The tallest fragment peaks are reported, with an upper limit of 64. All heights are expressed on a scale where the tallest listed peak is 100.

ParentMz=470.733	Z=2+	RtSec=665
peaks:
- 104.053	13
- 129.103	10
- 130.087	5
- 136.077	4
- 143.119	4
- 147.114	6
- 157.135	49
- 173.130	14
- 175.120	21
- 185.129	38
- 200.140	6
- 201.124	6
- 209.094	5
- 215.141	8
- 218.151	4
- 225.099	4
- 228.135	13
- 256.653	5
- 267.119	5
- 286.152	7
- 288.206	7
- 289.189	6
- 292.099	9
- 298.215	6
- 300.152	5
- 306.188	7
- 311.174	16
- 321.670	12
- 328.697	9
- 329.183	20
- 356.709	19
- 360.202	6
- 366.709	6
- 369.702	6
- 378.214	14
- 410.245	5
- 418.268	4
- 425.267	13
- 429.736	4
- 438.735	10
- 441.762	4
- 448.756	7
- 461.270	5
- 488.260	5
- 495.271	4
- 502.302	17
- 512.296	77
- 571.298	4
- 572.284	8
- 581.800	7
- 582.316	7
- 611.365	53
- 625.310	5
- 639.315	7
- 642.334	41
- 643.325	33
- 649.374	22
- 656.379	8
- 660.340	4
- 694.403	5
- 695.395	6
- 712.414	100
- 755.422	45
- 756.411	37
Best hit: SGM[Oxidation]FGGVAAK, probability 0.90
Molecular formula: C40H65N11O13S | Share of listed intensity explained: 12% | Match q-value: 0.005 | Precursor neutral mass: 939.451 Da
Matched peaks:
104.05 → immonium M
129.10 → y1-H2O
130.09 → y1-NH3
147.11 → y1
200.14 → y2-H2O
201.12 → y2-NH3
218.15 → y2
289.19 → y3
292.10 → b3
438.74 → precursor-CH4SO²⁺
502.30 → y6
649.37 → y7

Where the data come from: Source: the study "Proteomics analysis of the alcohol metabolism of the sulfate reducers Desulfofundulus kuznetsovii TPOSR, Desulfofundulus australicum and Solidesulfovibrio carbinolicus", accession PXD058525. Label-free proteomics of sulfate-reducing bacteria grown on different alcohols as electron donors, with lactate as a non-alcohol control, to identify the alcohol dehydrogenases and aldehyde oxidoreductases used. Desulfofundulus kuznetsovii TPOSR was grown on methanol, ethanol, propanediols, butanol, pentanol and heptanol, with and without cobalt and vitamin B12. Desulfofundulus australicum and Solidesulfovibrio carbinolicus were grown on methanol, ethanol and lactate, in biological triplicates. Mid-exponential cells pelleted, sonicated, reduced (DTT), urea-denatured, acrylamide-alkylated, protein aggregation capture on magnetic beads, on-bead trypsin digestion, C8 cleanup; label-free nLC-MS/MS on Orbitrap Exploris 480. Conditions of this sample: material: cells; genotype: wild type; treatment: electron donor: ethanol; dose: 20 mM; medium: sulfate basal medium with cobalt and vitamin B12; time: mid-exponential phase. The sample was digested using trypsin. The fragmentation method was HCD, and the measurements were made on Orbitrap Exploris 480.